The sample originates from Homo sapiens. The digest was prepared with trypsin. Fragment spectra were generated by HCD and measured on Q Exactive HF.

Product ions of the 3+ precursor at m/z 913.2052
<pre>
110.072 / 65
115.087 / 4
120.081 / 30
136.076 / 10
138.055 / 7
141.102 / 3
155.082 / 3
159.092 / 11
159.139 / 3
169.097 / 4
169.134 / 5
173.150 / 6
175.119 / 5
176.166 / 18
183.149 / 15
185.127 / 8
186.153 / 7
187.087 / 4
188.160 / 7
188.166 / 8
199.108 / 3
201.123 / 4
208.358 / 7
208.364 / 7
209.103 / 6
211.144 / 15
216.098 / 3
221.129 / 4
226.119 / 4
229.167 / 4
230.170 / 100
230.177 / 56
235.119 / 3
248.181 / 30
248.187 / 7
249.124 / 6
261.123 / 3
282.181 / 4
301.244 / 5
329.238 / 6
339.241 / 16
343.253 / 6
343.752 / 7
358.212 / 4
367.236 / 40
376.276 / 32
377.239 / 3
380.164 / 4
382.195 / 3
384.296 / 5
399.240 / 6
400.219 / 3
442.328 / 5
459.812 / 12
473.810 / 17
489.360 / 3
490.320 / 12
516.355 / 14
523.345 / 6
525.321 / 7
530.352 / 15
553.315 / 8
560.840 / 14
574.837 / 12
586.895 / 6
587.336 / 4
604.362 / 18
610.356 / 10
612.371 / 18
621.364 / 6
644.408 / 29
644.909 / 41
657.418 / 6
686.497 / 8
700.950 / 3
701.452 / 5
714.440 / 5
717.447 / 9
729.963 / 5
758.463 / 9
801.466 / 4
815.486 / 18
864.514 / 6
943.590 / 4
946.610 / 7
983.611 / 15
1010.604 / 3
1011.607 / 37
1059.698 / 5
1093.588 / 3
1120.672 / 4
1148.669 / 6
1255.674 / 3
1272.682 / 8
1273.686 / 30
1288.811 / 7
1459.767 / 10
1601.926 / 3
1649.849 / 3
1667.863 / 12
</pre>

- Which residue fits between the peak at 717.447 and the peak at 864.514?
  Spacing 147.067 -> phenylalanine (F), residue mass 147.068.

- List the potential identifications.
  #1 [+229.1629]-VK[+229.1629]PYIIDLGSGNGTFLNNK[+229.1629] 99%

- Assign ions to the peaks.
    376.28 y1
  490.32 y2
  604.36 y3
  717.45 y4
  864.51 y5
  329.24 b1
  686.50 b2
  343.75 b2^2
  946.61 b4
  473.81 b4^2
  1059.70 b5
  530.35 b5^2
  586.90 b6^2
  644.41 b7^2
  700.95 b8^2
  587.34 y3-17
  301.24 a1
  120.08 immonium F
  136.08 immonium Y
  230.17 tag ion
  644.91 b7^2+i
  701.45 b8^2+i